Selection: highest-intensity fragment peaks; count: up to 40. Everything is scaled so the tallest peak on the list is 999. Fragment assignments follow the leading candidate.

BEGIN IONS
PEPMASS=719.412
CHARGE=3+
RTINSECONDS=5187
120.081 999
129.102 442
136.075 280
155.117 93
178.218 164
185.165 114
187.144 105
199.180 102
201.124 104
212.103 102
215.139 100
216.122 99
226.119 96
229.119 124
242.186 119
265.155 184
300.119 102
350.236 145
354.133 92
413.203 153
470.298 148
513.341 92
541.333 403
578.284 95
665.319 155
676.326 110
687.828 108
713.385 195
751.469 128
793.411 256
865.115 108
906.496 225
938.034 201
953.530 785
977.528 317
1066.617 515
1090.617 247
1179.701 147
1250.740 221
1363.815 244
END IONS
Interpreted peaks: 120.081: immonium F, 201.124: internal IS, 229.119: internal EV, 242.186: b(2), 265.155: y(2), 300.119: internal SPD, 413.203: internal PISD, 470.298: b(4), 513.341: a(5), 541.333: b(5), 578.284: y(5), 665.319: y(6), 751.469: b(7), 793.411: y(7), 906.496: y(8), 938.034: b(18)-NH3 2+, 953.530: b(9), 977.528: y(9), 1066.617: b(10), 1090.617: y(10), 1179.701: b(11), 1250.740: b(12), 1363.815: b(13)
Leading candidate: KLEVAPISDIIAIKSPDTFV, probability 99%
PTMs: none; Calculated mass: 2155.2140 Da; Explained intensity: 71%; From protein: Electron transfer flavoprotein subunit alpha, mitochondrial (ETFA, P13804); Neutral mass: 2155.214 Da

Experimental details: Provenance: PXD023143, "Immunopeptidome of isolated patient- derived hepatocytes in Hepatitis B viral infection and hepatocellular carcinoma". The analysed material came from Homo sapiens. Conditions of this sample: extract: HLA-I bound peptides (immunoprecipitation). Prep note: protease digestion skipped. The instrument in this experiment was Orbitrap Fusion Lumos; ions were fragmented by HCD.